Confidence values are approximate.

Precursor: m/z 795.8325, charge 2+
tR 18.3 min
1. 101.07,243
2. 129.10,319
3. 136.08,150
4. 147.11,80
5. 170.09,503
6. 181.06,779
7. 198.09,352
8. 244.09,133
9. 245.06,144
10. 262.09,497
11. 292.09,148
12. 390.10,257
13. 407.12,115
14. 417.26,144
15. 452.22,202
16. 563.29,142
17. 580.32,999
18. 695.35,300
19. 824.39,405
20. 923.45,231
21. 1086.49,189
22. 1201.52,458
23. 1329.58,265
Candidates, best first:
  NM[+15.9949]QDM[+31.9898]VEDYRNK (fairly high, 90%)
PTMs: oxidation on M2 and dioxidation on M5; Molecular formula: C62H99N19O26S2; Mass error: +3.4 ppm; Explained intensity: 73%; Bonds covered: 9 of 11; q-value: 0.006; Precursor neutral mass: 1589.650 Da
Fragment assignments: 147.11 [y1+] | 417.26 [y3+] | 580.32 [y4+] | 695.35 [y5+] | 824.39 [y6+] | 923.45 [y7+] | 1086.49 [y8+] | 1201.52 [y9+] | 1329.58 [y10+] | 262.09 [b2+] | 129.10 [y1-H2O+] | 563.29 [y4-NH3+] | 198.09 [b2-CH4SO+] | 245.06 [b2-NH3+] | 244.09 [int QD] | 407.12 [int QDM[+31.9898]] | 101.07 [immonium Q] | 136.08 [immonium Y]

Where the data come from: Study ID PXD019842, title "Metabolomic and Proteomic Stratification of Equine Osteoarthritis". The sample was taken from Equus caballus. Sample conditions: material: synovial fluid; extract: ProteoMiner depleted. Protease: trypsin. The mass spectrometer was Q Exactive.